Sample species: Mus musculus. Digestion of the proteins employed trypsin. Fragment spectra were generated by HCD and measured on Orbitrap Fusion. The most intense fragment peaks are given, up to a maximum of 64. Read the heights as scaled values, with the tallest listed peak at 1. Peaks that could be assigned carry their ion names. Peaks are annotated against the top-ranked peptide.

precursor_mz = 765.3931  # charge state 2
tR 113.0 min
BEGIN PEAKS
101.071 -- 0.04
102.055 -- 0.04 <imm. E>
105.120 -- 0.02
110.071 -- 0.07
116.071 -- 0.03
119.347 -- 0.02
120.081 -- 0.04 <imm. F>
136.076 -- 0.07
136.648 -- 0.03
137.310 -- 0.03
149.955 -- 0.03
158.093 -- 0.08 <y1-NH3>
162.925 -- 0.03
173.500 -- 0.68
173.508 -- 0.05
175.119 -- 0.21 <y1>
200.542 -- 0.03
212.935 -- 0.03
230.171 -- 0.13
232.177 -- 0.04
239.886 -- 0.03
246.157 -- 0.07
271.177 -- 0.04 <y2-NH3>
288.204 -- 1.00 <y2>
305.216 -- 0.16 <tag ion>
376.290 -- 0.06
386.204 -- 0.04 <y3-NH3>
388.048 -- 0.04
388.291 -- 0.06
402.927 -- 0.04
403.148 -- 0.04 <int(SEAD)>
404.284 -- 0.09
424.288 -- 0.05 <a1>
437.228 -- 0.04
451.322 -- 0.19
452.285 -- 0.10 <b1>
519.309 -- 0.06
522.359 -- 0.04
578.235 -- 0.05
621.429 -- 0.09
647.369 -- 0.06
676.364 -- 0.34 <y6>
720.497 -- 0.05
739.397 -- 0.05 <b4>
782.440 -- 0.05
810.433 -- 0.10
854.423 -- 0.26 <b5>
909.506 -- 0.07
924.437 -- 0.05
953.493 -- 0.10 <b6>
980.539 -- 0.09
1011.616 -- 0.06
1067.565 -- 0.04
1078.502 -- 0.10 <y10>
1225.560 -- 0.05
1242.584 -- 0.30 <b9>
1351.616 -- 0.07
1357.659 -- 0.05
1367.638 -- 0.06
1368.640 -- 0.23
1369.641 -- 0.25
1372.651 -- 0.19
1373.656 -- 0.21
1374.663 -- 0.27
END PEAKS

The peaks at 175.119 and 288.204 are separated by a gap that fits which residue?
The difference is 113.085, which corresponds to leucine or isoleucine (L/I), residue mass 113.084.

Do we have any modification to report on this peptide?
Affirmative: a TMTpro tag on the N-terminus.

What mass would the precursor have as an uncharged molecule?
1528.772 Da, where the mass equals 2 times (m/z − 1.00728).

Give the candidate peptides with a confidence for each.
{"(tmtpro)-FSEADVSSDLR": 0.99}

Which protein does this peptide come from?
Histone PARylation factor 1 (Hpf1, Q8CFE2), residues 28 to 38.

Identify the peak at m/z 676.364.
Identity of m/z 676.364: y6 - the last 6 residues (VSSDLR), charge 1+.